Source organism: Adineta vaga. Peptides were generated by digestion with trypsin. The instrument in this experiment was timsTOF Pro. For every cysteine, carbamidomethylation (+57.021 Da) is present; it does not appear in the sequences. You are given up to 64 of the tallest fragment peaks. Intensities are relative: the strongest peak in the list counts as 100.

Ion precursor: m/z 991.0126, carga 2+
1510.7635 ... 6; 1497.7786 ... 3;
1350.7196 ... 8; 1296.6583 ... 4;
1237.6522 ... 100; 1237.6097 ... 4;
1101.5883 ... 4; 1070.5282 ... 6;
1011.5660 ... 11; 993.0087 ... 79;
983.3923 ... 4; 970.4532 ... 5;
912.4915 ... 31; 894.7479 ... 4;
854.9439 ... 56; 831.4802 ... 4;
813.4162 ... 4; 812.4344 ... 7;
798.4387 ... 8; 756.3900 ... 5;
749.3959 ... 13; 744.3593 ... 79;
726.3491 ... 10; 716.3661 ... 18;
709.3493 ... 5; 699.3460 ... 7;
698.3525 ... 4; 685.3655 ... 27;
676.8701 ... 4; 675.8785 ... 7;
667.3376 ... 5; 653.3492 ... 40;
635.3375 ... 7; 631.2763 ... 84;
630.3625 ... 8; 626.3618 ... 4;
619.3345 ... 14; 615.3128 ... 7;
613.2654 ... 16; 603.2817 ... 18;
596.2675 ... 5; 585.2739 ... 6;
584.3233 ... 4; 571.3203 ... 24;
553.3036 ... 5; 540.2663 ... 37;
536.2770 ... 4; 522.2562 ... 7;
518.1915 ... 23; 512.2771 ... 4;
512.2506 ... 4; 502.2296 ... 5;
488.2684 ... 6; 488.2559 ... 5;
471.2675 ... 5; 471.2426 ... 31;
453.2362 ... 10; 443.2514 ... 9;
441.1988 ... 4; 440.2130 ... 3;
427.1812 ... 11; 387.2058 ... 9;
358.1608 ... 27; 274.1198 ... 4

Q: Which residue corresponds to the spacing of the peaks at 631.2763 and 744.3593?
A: Between the peaks lies a gap of 113.0830, matching leucine or isoleucine (L/I), for which the residue mass is 113.0841.

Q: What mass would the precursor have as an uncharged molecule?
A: 1980.011 Da, i.e. (m/z − 1.00728) × 2.

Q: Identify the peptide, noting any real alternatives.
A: EDLLCIPEVNINPLGER
Confidence: 0.99

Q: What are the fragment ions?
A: y5 at 571.32 | y6 +N at 685.37 | y7 +I at 798.44 | y8 +N at 912.49 | y9 +V at 1011.57 | y11 +PE at 1237.65 | y11^2 at 619.33 | y12 +I at 1350.72 | y12^2 at 675.88 | y13 +C at 1510.76 | y14^2 +L at 812.43 | b3 +EDL at 358.16 | b4 +L at 471.24 | b5 +C at 631.28 | b6 +I at 744.36 | b8 +PE at 970.45 | b11 +VNI at 1296.66 | y5-18 at 553.30 | b4-18 at 453.24 | b5-18 at 613.27 | b6-18 at 726.35 | a4 at 443.25 | a5 at 603.28 | a6 at 716.37 | internal LC at 274.12 | internal LLC at 387.21 | internal PEVN at 440.21 | internal DLLC at 502.23 | internal PEVNIN at 667.34

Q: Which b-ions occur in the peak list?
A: b3, b4, b5, b6, b8 and b11.

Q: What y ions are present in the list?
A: y5, y6, y7, y8, y9, y11, y12, y13 and y14.

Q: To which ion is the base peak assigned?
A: m/z 1237.6522 is due to y11, that is, the last 11 residues (PEVNINPLGER), charge 1+.